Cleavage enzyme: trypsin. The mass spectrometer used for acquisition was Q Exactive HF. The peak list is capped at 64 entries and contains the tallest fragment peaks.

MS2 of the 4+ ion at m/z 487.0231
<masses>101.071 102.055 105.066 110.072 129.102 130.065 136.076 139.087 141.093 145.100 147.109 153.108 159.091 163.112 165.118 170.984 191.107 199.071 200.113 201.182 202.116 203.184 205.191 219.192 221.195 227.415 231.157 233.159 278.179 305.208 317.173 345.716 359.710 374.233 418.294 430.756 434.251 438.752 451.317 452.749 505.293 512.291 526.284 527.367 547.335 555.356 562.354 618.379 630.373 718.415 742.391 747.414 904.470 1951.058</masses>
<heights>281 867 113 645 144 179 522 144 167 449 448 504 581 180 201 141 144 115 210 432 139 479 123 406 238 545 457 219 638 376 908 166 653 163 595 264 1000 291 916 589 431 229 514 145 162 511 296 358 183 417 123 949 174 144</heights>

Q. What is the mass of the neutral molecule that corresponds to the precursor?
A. 1944.063 Da; that is (m/z − 1.00728) times 4.

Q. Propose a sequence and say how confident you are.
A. [iTRAQ8plex]-LHYWFVESQK[iTRAQ8plex]
Confidence: 99%
Competing matches: none found

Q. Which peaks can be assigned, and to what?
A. y1 (451.317), b1 (418.294), b2 (555.356), b2++ (278.179), b3 (718.415), b3++ (359.710), b4++ (452.749), b5++ (526.284), y2-NH3 (562.354), y5-H2O++ (438.752), y6-H2O++ (512.291), imm. Q (101.071), imm. E (102.055), imm. H (110.072), imm. Y (136.076), imm. W (159.091)

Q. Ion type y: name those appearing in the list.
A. y1.

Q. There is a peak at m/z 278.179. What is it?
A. m/z 278.179 = b2++; the first 2 residues (LH), charge 2+.